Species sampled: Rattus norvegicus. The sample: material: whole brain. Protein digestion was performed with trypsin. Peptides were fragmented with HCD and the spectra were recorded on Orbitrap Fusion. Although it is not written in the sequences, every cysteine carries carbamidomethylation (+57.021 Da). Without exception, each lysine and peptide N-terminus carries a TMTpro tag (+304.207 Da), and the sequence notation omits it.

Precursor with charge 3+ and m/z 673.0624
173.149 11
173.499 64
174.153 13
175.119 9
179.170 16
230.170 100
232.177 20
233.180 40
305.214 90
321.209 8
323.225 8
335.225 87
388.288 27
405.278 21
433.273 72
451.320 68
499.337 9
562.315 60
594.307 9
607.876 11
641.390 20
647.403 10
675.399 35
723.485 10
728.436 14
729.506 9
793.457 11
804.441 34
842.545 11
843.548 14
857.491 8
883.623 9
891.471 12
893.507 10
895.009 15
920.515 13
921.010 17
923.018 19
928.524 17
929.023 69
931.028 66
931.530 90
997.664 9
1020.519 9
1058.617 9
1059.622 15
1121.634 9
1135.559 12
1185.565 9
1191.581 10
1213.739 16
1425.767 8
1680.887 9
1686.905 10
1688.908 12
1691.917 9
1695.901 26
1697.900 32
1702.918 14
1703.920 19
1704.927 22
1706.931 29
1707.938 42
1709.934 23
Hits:
* QELESENKK [near certain, 99%]
PTMs: only the fixed ones; Formula: C69[13C]21H152N16[15N]6O28; Share of listed intensity explained: 29%; Bonds covered: 8 of 8; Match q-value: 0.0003; Measured neutral mass: 2016.165 Da; Order not fixed by the main ion series: none
What each peak is: 451.32 (y1), 883.62 (y2), 997.66 (y3), 499.34 (y3++), 1213.74 (y5), 728.44 (y7++), 433.27 (b1), 562.32 (b2), 675.40 (b3), 804.44 (b4), 891.47 (b5), 1020.52 (b6), 405.28 (a1), 647.40 (a3), 305.21 (cleaved tag)